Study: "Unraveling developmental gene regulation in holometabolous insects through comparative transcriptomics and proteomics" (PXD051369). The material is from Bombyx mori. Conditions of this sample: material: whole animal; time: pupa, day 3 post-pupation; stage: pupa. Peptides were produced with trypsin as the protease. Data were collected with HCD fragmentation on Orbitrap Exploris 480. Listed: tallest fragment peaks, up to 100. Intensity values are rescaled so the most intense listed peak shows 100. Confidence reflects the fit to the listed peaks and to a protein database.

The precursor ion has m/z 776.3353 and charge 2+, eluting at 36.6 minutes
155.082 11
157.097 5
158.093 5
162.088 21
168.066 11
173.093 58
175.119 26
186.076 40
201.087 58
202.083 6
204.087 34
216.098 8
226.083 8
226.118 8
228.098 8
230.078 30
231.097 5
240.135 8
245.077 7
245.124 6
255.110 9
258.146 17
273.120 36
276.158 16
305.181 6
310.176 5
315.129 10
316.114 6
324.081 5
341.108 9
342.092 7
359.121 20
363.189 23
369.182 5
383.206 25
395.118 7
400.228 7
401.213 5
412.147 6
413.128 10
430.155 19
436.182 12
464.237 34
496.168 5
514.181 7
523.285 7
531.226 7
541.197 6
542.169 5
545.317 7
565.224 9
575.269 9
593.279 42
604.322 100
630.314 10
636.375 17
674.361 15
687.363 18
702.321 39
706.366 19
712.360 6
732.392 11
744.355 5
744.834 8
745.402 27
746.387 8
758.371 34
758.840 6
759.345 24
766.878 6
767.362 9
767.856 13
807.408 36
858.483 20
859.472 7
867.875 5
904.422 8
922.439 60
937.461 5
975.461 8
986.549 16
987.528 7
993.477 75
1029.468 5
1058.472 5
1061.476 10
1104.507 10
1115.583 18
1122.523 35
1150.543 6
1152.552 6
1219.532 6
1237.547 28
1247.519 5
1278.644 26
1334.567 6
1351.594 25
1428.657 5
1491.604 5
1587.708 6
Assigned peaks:
* 276.158 = y2 +EK
* 363.189 = y3 +S
* 464.237 = y4 +T
* 593.279 = y5 +E
* 706.366 = y6 +I
* 807.408 = y7 +T
* 922.439 = y8 +D
* 993.477 = y9 +A
* 1122.523 = y10 +E
* 1237.547 = y11 +D
* 1351.594 = y12 +N
* 201.087 = b2 +AE
* 315.129 = b3 +N
* 430.155 = b4 +D
* 258.146 = y2-H2O
* 575.269 = y5-H2O
* 904.422 = y8-H2O
* 975.461 = y9-H2O
* 1104.507 = y10-H2O
* 1219.532 = y11-H2O
* 1334.567 = y12-NH3
* 412.147 = b4-H2O
* 413.128 = b4-NH3
* 541.197 = b5-H2O
* 542.169 = b5-NH3
* 173.093 = a2
* 316.114 = internal-DEA
* 341.108 = internal-END-H2O
* 359.121 = internal-END
Sequence: AENDEADTIETSEK
Chance of being right: 0.99
PTMs: none | Elemental formula: C61H98N16O31 | Precursor error: -1.5 ppm | Intensity explained: 42% | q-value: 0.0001 | Neutral mass: 1550.656 Da | Order not fixed by the main ion series: A1-E2, E13-K14